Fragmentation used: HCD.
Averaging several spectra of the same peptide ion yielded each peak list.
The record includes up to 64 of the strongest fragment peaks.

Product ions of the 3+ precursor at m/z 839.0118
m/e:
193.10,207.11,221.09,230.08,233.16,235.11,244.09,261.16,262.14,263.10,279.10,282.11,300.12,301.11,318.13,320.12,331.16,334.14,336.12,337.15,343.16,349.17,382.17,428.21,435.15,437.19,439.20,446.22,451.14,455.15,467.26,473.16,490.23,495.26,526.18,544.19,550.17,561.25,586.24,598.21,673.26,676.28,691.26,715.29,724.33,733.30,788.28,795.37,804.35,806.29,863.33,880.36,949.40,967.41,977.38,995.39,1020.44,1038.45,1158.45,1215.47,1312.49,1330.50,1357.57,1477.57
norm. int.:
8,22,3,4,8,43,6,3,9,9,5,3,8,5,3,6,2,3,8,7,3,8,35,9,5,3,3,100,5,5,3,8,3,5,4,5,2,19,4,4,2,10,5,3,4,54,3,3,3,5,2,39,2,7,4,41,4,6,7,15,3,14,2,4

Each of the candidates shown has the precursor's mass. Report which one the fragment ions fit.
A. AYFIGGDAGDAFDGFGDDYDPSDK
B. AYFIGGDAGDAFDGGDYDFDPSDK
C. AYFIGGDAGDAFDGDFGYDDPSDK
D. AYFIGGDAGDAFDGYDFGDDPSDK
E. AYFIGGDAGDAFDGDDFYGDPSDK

Choice D (AYFIGGDAGDAFDGYDFGDDPSDK).

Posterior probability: 0.99
Marked peaks: y2 +DK = 262.14; y3 +S = 349.17; y4 +P = 446.22; y5 +D = 561.25; y6 +D = 676.28; y7 +G = 733.30; y8 +F = 880.36; y9 +D = 995.39; y10 +Y = 1158.45; y11 +G = 1215.47; y12 +D = 1330.50; y13 +F = 1477.57; b2 +AY = 235.11; b3 +F = 382.17; b4 +I = 495.26; b7 +GGD = 724.33; b8 +A = 795.37; b10 +GD = 967.41; b11 +A = 1038.45; b14 +FDG = 1357.57; y3-H2O = 331.16; y4-H2O = 428.21; y9-H2O = 977.38; y12-H2O = 1312.49; b10-H2O = 949.40; b11-H2O = 1020.44; a2 = 207.11; a4 = 467.26; int GY-CO = 193.10; int GY = 221.09; int GGD = 230.08; int FI-CO = 233.16; int GDA = 244.09; int FI = 261.16; int FD = 263.10; int YD = 279.10; int DPS-H2O = 282.11; int DPS = 300.12; int GGDA = 301.11; int FDG = 320.12; int DAF = 334.14; int DGY = 336.12; int IGGD = 343.16; int DFGD = 435.15; int DGYD = 451.14